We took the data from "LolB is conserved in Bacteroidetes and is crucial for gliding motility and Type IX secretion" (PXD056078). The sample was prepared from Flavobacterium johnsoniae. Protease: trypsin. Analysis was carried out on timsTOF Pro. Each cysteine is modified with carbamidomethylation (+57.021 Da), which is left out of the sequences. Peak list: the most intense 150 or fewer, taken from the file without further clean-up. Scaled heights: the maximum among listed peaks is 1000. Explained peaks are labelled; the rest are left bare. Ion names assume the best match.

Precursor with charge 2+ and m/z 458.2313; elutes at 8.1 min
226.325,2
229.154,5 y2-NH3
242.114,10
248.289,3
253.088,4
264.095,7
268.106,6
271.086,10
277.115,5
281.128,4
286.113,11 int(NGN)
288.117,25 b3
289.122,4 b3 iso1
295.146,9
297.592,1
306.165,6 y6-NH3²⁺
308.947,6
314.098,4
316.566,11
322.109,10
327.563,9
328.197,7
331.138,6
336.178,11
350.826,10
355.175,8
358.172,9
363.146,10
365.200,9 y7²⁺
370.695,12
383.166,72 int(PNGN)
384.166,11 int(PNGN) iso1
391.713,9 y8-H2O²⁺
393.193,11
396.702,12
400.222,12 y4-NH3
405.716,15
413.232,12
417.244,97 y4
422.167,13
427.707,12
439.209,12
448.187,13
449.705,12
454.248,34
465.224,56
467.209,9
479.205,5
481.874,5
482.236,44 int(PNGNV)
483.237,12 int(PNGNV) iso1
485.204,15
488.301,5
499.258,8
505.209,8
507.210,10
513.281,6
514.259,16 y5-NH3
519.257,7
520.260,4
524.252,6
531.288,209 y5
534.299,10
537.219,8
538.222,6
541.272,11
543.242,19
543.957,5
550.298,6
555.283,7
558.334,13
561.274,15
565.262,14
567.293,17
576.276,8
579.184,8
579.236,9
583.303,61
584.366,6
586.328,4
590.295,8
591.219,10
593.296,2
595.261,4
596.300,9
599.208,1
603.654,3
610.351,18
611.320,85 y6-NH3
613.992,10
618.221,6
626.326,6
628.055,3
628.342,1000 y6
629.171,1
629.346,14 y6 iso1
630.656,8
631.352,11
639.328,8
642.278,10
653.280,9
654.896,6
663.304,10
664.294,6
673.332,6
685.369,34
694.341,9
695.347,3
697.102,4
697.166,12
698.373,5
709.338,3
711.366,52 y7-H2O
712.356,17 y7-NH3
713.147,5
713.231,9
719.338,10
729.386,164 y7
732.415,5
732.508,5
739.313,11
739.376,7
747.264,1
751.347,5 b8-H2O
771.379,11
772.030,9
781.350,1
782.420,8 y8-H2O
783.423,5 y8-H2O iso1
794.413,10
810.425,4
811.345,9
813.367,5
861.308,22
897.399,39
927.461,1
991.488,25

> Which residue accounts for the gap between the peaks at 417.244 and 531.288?
The distance between the peaks is 114.044, which fits the residue mass of asparagine (N), 114.043.

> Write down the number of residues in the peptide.
Its length is 9 residues.

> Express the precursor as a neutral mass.
It is 914.448 Da, since (m/z − 1.00728) × 2 gives that value.

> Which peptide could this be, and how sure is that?
DATPNGNVK
How sure: secure, 99%

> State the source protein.
Large ribosomal subunit protein uL14 (rplN, A5FMZ0), residues 45 to 53.

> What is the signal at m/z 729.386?
The peak at m/z 729.386 is y7: the last 7 residues (TPNGNVK), charge 1+.

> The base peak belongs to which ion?
Ion y6 is the peak at m/z 628.342: the last 6 residues (PNGNVK), charge 1+.